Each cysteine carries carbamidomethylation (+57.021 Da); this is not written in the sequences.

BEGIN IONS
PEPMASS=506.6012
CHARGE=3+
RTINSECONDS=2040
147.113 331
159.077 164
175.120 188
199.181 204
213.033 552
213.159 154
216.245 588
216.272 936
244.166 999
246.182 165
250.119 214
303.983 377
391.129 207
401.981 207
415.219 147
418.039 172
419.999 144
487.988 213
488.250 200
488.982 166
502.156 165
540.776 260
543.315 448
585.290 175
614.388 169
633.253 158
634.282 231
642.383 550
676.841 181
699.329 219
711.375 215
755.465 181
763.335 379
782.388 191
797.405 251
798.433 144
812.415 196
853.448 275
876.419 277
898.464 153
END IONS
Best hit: KVESVVLEM[Oxidation]QDPK
Match confidence: confident, 99%
PTMs: oxidation on M9
Molecular formula: C65H112N16O23S
Calculated mass: 1516.7807 Da
Intensity explained: 41%
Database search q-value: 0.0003
Protein: Regulator of G-protein signaling 9 (rgs9b, A0A8M9PWJ6)
Neutral mass: 1516.782 Da
Peak annotations:
y1 147.113
y2 244.166
int M[Oxidation]QD 391.129
int VESV 415.219
y8(2+) 488.250
b5 543.315
a6 614.388
y5 634.282
b6 642.383
y6-64 699.329
b7 755.465
y6 763.335
y7-64 812.415
y7 876.419

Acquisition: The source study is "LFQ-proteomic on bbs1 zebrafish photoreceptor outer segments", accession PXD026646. The sample originates from Danio rerio. Sample conditions: material: photoreceptor outer segments (retina); genotype: bbs1 knockout; time: adult, 5 months; extract: sucrose gradient enriched outer segments. Digestion of the proteins employed trypsin. Data were collected with HCD fragmentation on Q Exactive HF.